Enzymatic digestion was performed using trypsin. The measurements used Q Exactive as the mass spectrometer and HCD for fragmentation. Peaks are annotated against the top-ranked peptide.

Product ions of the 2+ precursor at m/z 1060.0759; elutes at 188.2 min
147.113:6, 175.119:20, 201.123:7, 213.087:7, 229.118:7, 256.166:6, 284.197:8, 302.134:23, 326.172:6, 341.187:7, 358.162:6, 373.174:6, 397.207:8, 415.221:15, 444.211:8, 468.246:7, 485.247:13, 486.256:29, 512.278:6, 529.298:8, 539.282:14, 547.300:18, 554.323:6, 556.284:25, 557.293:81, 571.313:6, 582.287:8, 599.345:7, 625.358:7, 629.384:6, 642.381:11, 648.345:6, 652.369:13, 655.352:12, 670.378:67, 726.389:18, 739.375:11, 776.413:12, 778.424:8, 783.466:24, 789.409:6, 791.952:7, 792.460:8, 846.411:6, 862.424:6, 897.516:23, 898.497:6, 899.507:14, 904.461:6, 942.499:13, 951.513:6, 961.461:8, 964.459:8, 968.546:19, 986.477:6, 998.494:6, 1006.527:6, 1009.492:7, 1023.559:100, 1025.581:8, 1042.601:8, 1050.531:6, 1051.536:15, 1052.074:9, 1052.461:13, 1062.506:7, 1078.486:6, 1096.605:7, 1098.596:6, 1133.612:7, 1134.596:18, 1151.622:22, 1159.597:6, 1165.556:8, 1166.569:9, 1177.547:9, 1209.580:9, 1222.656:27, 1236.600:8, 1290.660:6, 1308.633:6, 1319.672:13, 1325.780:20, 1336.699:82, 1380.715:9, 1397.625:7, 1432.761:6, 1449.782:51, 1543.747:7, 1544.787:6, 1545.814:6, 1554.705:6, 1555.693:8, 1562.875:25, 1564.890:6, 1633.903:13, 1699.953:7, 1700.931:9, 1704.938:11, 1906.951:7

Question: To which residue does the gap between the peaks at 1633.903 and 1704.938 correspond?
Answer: That is a gap of 71.035, so it matches alanine (A) (residue mass 71.037).

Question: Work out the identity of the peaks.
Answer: {"y_1+": 147.11, "y_5+": 485.25, "y_6+": 556.28, "y_7+": 655.35, "y_8+": 726.39, "y_11+": 1023.56, "y_11++": 512.28, "y_12+": 1151.62, "y_13+": 1222.66, "y_14+": 1336.70, "y_15+": 1449.78, "y_16+": 1562.88, "y_17+": 1633.90, "y_18+": 1704.94, "b_3+": 302.13, "b_4+": 415.22, "b_5+": 486.26, "b_6+": 557.29, "b_7+": 670.38, "b_8+": 783.47, "b_10+": 968.55, "b_11+": 1096.61, "y_11-NH3+": 1006.53, "y_12-H2O+": 1133.61, "y_12-NH3+": 1134.60, "y_14-NH3+": 1319.67, "y_15-NH3+": 1432.76, "b_4-H2O+": 397.21, "b_5-H2O+": 468.25, "b_6-H2O+": 539.28, "b_7-H2O+": 652.37, "b_10-NH3+": 951.51, "a_6+": 529.30, "a_7+": 642.38, "int SI": 201.12, "int LAA": 256.17, "int VLA": 284.20}

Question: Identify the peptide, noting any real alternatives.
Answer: SDVLAALINAQPSIAVAGSHGK
P(correct): 0.99